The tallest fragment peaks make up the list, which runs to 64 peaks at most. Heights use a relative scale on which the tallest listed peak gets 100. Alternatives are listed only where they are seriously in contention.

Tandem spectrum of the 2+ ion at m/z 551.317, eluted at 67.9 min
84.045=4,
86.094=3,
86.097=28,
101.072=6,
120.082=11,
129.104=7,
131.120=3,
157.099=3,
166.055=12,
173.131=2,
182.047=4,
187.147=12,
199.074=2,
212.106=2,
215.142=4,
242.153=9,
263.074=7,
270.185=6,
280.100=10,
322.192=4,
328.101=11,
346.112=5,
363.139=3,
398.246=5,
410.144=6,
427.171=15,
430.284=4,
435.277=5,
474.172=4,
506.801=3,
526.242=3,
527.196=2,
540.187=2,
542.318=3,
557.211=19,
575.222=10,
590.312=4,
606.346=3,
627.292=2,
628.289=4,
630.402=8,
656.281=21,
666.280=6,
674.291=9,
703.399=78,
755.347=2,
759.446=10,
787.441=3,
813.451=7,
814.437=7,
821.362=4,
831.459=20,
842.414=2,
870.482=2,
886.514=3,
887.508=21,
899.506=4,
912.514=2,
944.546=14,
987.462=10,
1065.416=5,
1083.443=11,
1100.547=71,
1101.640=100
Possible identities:
  TLQESLARLA: 0.90
Chemical formula: C47H84N14O16 | Matched intensity: 31% | Protein match: Fanconi anemia group F protein (FANCF, Q9NPI8) | Precursor neutral mass: 1100.619 Da | Residues the ladder does not order: T1-L2, S5-L6, A7-R8
Peak annotations:
- 1101.640: prec
- 86.097: immonium L/I
- 887.508: y(8)
- 187.147: a(2)
- 759.446: y(7)
- 630.402: y(6)
- 101.072: immonium Q
- 899.506: b(8)
- 215.142: b(2)
- 430.284: y(4)
- 84.045: immonium E-H2O
- 506.801: b(9)²⁺
- 542.318: prec-H2O²⁺
- 870.482: y(8)-NH3

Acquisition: Origin (species): Homo sapiens. Conditions of this sample: run type: fraction series; strain: SK-N-MC expressing HLA-A*02:01; material: cells; health: Ewing sarcoma; treatment: untreated; extract: HLA class I peptides (bb7.2 immunoprecipitation); fraction: 4. Was there a digestion step? No, the peptides were measured without protease treatment. Instrument for these spectra: Orbitrap Fusion.